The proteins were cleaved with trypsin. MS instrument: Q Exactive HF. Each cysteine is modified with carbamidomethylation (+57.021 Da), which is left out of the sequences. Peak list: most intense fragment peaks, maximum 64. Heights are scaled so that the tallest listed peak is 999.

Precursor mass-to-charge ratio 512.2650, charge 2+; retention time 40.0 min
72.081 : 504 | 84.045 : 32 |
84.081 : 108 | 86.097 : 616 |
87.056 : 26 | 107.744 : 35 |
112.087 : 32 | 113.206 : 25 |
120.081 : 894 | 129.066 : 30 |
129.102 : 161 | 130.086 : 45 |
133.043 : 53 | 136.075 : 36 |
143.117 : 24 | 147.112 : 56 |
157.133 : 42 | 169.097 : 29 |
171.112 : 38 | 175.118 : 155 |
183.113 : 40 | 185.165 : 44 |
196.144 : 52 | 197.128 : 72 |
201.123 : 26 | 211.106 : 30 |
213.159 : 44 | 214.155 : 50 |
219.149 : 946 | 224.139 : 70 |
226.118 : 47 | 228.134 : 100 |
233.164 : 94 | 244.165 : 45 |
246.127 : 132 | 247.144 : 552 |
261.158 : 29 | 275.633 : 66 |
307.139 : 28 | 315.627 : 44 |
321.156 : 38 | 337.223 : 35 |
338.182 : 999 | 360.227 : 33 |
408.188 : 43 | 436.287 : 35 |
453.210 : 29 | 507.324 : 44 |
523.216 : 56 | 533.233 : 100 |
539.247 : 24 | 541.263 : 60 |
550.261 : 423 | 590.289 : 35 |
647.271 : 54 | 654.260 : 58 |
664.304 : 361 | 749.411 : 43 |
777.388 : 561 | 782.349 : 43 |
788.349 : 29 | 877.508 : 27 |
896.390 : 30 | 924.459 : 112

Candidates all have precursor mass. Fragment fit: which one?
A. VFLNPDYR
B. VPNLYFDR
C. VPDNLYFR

Answer: A (VFLNPDYR). Ion matches (b and y): 10 for A, 3 for B and 3 for C.

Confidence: 0.99
Annotated peaks: 175.118 [y1], 338.182 [y2], 453.210 [y3], 550.261 [y4], 275.633 [y4^2], 664.304 [y5], 777.388 [y6], 924.459 [y7], 247.144 [b2], 360.227 [b3], 321.156 [y2-NH3], 533.233 [y4-NH3], 647.271 [y5-NH3], 219.149 [a2], 228.134 [int. LN], 233.164 [int. FL-CO], 261.158 [int. FL], 72.081 [immonium V], 86.097 [immonium L/I], 87.056 [immonium N], 112.087 [immonium R-NH3], 120.081 [immonium F], 136.075 [immonium Y]